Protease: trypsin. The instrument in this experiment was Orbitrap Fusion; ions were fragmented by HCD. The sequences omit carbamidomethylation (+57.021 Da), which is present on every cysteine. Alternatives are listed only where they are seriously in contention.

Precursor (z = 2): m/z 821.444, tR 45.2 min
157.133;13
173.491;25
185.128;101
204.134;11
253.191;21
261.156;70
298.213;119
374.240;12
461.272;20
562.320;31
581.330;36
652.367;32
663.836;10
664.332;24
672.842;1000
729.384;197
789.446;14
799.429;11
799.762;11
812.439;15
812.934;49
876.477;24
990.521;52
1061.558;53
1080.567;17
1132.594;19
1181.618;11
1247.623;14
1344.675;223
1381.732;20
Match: ALLPDAANSNITSIGGK
Probability correct: 99%
Formula: C70H120N20O25 | Calculated mass: 1640.8733 Da | Backbone bonds with an ion: 13 of 16 | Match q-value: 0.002 | Precursor neutral mass: 1640.873 Da | Peptide ends: one end was not made by the enzyme | Residues whose order the peaks leave open: A1-L2, N10-I11, G16-K17
Annotated peaks: 157.133 a2 | 185.128 b2 | 204.134 y2 | 261.156 y3 | 298.213 b3 | 374.240 y4 | 461.272 y5 | 562.320 y6 | 581.330 b6 | 652.367 b7 | 663.836 y14-18(2+) | 664.332 y14-17(2+) | 672.842 y14(2+) | 729.384 y15(2+) | 789.446 y8 | 812.439 prec-18(2+) | 812.934 prec-17(2+) | 876.477 y9 | 990.521 y10 | 1061.558 y11 | 1080.567 b11 | 1132.594 y12 | 1181.618 b12 | 1247.623 y13 | 1344.675 y14 | 1381.732 b14